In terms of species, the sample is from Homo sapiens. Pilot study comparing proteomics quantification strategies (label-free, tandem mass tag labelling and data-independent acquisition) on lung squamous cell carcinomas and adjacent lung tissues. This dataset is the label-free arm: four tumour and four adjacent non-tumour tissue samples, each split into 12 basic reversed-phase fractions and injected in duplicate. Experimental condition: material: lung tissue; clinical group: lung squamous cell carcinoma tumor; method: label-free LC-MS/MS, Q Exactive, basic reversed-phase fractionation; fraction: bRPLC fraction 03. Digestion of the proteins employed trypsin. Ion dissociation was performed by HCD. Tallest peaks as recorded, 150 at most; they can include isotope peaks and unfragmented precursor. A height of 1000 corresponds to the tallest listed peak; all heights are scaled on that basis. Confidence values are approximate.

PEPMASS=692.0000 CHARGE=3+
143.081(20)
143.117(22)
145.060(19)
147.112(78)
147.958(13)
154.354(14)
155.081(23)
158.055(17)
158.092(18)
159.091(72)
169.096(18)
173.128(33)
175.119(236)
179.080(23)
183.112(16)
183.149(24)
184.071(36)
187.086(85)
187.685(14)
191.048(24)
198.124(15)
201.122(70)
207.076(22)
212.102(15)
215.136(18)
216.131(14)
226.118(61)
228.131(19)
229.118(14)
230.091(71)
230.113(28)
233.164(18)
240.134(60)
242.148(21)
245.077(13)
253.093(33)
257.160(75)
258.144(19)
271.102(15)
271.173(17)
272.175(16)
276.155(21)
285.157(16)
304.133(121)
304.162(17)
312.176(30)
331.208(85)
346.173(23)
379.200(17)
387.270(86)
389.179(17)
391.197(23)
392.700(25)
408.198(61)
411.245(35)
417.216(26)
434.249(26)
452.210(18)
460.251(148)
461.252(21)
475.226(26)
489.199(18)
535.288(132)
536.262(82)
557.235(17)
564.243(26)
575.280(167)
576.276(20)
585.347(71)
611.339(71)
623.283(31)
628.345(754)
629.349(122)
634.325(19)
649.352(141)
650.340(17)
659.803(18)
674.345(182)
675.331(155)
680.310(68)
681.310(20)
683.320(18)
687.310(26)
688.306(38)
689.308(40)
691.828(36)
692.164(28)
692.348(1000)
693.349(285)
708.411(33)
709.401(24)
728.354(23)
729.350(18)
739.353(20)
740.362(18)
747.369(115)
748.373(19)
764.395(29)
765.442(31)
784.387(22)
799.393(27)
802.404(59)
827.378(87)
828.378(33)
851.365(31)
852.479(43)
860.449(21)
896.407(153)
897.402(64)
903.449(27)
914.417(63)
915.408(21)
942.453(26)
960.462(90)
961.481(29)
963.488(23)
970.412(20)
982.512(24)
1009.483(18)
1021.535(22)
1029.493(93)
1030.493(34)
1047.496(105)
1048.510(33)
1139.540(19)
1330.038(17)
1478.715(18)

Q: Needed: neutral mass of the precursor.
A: 2072.978 Da, obtained as 3 × (m/z − 1.00728).

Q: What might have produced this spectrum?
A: [Carbamyl]-NLHQSGFSLSGTQVDEGVR
Match confidence: very high

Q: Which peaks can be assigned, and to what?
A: b1 = 158.055, y1-NH3 = 158.092, y1 = 175.119, int. LSG-H2O = 240.134, y2-NH3 = 257.160, int. LSG = 258.144, y3 = 331.208, y7-H2O²⁺ = 392.700, b3 = 408.198, y4 = 460.251, y4 M+1 = 461.252, b4 = 536.262, y5 = 575.280, b5 = 623.283, y6 = 674.345, b6 = 680.310, b6 M+1 = 681.310, y7-H2O = 784.387, y7 = 802.404, b7 = 827.378, b7 M+1 = 828.378, b8-H2O = 896.407, y8 = 903.449, b8 = 914.417, y9-H2O = 942.453, y9 = 960.462, b9-H2O = 1009.483, y10-H2O = 1029.493, y10-H2O M+1 = 1030.493, y10 = 1047.496

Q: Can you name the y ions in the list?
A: y1, y3, y4, y5, y6, y7, y8, y9 and y10.

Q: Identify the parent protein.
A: Dihydropyrimidinase-related protein 3 (DPYSL3, Q14195), residues 532 to 550.